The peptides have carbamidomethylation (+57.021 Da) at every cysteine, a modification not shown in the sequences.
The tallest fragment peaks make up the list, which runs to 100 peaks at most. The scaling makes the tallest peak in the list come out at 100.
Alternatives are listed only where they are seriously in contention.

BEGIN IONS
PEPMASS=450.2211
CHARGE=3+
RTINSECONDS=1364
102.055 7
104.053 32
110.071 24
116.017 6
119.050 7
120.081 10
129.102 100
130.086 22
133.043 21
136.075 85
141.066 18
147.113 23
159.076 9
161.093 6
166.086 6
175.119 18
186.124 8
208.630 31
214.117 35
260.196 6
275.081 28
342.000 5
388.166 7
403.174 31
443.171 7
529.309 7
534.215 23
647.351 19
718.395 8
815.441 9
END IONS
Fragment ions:
y1 147.113
y2 260.196
y5 647.351
y6 718.395
y7 815.441
b3 403.174
b4 534.215
y1-H2O 129.102
y1-NH3 130.086
int(CNI) 388.166
int(PACN) 443.171
immonium M 104.053
immonium C(cam) 133.043
ID: KNCMPACNILK
Probability: 0.99
Monoisotopic mass: 1347.6461 Da; Precursor error: -3.5 ppm; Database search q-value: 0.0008; Neutral mass: 1347.641 Da

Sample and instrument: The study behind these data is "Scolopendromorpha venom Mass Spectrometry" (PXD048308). Conditions of this sample: organism: Hemiscolopendra marginata; material: whole venom; extract: tryptic digest with spiked E. coli protein standards. Cleaved with trypsin. The instrument used was Q Exactive HF.